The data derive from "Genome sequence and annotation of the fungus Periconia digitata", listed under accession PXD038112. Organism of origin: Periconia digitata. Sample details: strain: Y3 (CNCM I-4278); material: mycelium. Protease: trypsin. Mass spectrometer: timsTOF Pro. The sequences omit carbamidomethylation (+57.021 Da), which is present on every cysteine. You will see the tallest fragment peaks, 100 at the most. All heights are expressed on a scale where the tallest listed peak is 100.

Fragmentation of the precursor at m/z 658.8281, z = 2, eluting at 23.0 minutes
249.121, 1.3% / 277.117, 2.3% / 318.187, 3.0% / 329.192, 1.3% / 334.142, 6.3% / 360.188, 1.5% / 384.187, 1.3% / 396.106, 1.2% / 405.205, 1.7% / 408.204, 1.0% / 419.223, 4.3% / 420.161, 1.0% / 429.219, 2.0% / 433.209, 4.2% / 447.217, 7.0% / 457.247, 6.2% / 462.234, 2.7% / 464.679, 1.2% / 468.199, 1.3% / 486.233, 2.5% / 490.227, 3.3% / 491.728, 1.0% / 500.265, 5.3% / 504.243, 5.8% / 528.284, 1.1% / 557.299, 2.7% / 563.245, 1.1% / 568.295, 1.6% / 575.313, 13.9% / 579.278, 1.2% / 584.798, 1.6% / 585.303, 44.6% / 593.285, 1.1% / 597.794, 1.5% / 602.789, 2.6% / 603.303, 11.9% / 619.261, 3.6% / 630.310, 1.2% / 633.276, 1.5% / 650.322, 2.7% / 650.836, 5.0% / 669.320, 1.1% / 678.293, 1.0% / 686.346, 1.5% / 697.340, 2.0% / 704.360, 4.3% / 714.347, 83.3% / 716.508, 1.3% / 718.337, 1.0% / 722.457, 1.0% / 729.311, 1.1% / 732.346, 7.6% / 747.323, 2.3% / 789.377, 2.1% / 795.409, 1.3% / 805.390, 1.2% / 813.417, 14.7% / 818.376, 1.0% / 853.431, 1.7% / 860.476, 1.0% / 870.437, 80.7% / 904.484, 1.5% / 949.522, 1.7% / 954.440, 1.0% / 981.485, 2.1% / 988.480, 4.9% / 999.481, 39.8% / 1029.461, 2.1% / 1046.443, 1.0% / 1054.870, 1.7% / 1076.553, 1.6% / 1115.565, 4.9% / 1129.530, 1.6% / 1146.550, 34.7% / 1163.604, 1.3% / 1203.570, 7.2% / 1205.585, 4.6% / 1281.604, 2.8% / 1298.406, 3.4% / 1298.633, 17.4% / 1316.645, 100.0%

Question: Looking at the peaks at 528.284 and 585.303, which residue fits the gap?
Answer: The distance between the peaks is 57.019, which fits the residue mass of glycine (G), 57.021.

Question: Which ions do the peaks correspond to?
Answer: 249.121 -> internal FE-CO, 277.117 -> internal FE, 318.187 -> b3, 329.192 -> y3, 429.219 -> b4-H2O, 433.209 -> internal FEGV, 447.217 -> b4, 457.247 -> y4, 486.233 -> b5-H2O, 491.728 -> y10-NH3++, 504.243 -> b5, 528.284 -> y5, 568.295 -> y6-NH3, 575.313 -> a6, 585.303 -> y6, 593.285 -> y12-H2O++, 603.303 -> b6, 650.322 -> prec-NH3++, 697.340 -> y7-NH3, 704.360 -> a7, 714.347 -> y7, 732.346 -> b7, 789.377 -> b8, 795.409 -> y8-H2O, 813.417 -> y8, 853.431 -> y9-NH3, 870.437 -> y9, 981.485 -> y10-H2O, 988.480 -> b10, 999.481 -> y10, 1129.530 -> y11-NH3, 1146.550 -> y11, 1203.570 -> y12, 1316.645 -> prec

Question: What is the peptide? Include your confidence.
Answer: {"LGFEGVEGAQGPR": "firm, 99%"}

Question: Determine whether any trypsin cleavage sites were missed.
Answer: None present.

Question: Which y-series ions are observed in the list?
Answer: y3, y4, y5, y6, y7, y8, y9, y10, y11 and y12.

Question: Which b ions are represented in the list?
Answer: b3, b4, b5, b6, b7, b8 and b10.